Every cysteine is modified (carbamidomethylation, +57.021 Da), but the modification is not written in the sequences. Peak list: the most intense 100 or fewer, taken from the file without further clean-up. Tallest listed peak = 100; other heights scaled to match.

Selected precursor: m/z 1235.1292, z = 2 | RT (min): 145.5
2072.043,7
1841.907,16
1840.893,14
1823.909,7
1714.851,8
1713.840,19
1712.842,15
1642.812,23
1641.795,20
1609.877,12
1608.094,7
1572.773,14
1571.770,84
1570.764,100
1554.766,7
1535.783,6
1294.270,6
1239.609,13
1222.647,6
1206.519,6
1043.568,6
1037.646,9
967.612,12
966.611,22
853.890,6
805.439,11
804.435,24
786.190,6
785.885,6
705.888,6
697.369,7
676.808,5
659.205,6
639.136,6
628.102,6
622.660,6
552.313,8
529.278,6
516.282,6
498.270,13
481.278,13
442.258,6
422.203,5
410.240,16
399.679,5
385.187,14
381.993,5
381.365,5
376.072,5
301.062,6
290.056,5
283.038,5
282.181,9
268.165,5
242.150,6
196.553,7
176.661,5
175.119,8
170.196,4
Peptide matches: {"ISFPAIQAAPSFSNSFPQIFGSR": 0.90}
Elemental formula: C115H169N29O32 | Calculated mass: 2468.2488 Da | Share of listed intensity explained: 63% | Bonds covered: 8 of 22 | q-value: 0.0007 | Organism: Sparus aurata | Measured neutral mass: 2468.244 Da
Explained peaks: 175.119 -> y(1); 282.181 -> internal PAI; 410.240 -> internal PAIQ; 481.278 -> internal PAIQA; 498.270 -> b(5)-H2O; 516.282 -> b(5); 552.313 -> internal PAIQAA; 785.885 -> y(14) 2+; 804.435 -> y(7); 805.439 -> y(7) 13C; 1239.609 -> y(11); 1570.764 -> y(14); 1571.770 -> y(14) 13C; 1572.773 -> y(14) 13C2; 1641.795 -> y(15); 1642.812 -> y(15) 13C; 1712.842 -> y(16); 1713.840 -> y(16) 13C; 1714.851 -> y(16) 13C2; 1840.893 -> y(17); 1841.907 -> y(17) 13C

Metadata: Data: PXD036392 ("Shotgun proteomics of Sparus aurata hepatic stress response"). The sample was taken from Sparus aurata. Protein digestion was performed with trypsin. Analysis was carried out on Q Exactive.